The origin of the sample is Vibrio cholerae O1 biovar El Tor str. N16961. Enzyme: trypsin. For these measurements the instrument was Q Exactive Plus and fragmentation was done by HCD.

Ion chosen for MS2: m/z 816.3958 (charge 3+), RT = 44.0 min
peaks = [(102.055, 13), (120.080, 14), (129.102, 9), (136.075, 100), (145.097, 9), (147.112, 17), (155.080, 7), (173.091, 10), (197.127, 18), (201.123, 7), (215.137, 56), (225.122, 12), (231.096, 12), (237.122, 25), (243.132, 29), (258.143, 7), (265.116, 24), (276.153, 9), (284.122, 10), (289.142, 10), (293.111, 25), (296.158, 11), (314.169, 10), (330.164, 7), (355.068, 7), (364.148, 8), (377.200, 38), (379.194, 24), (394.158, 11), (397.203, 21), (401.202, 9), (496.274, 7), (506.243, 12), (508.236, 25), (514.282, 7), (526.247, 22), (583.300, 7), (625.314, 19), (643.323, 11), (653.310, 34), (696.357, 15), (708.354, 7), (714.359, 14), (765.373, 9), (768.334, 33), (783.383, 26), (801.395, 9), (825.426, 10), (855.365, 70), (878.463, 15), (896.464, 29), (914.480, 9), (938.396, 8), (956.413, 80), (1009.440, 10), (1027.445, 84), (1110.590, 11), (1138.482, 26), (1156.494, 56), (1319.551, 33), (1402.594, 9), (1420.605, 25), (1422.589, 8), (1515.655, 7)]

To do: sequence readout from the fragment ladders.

The 3+ precursor at m/z 816.3958 corresponds to a neutral mass of 2446.166 Da.

Series: y; read from: C-terminus; start: water plus a proton (19.018):
y1 147.112: +128.094 = K
y2 276.153: +129.041 = E
y3 377.200: +101.047 = T
y4 506.243: +129.043 = E
y5 653.310: +147.067 = F
y6 768.334: +115.024 = D
y7 855.365: +87.031 = S
y8 956.413: +101.048 = T
y9 1027.445: +71.032 = A
y10 1156.494: +129.049 = E
y11 1319.551: +163.057 = Y
y12 1420.605: +101.054 = T
The gap from the last y ion to the whole peptide (MH+) is 1026.57, which corresponds to a stretch that the mass alone does not identify

b series | from N-terminus | start H+ (1.007):
b2 243.132: +242.125 = tentatively E + L/I, or K + N, order unknown
b3 314.169: +71.037 = A
b? 643.323: +329.154 = a stretch that the mass alone does not identify
b? 714.359: +71.036 = A
b? 801.395: +87.036 = S
b? 914.480: +113.085 = L/I

Joining the ladders at b 914.480 and y 1420.605: 113.10 = L/I

What the steps support is [242.125 Da]A[329.154 Da]ASLLTYEATSDFETEK; they leave the rest open. Read L as L or I.

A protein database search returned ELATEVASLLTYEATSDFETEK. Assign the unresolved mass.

The gap of 242.125 is EL, calculated 242.127.
The gap of 329.154 is TEV, calculated 329.159.
Total: 2446.164 Da calculated, 2446.166 Da from the precursor.

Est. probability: 0.99
Peak labels: imm Y at 136.075, y(9) at 1027.445, y(8) at 956.413, y(7) at 855.365, y(10) at 1156.494, a(2) at 215.137, y(3) at 377.200, y(5) at 653.310, y(6) at 768.334, y(11) at 1319.551, b(2) at 243.132, b(9)-H2O at 896.464, y(10)-H2O at 1138.482, b(8)-H2O at 783.383, YE internal at 293.111, y(12) at 1420.605, TY-CO internal at 237.122, TY internal at 265.116, b(5)-H2O at 526.247, b(4)-H2O at 397.203, b(6)-H2O at 625.314, y(1) at 147.112, b(7)-H2O at 696.357, imm F at 120.080, b(7) at 714.359, a(1) at 102.055, TE internal at 231.096, b(2)-H2O at 225.122, y(4) at 506.243, b(6) at 643.323, b(11)-H2O at 1110.590, TYE internal at 394.158, b(3)-H2O at 296.158, y(9)-H2O at 1009.440, b(3) at 314.169, AT internal at 173.091, y(2) at 276.153, ATEV internal at 401.202, b(8) at 801.395, b(9) at 914.480, y(1)-H2O at 129.102, y(12)-H2O at 1402.594, AT-CO internal at 145.097, YEA internal at 364.148, y(8)-H2O at 938.396, SL internal at 201.123, TEV internal at 330.164, AT-H2O internal at 155.080, y(2)-H2O at 258.143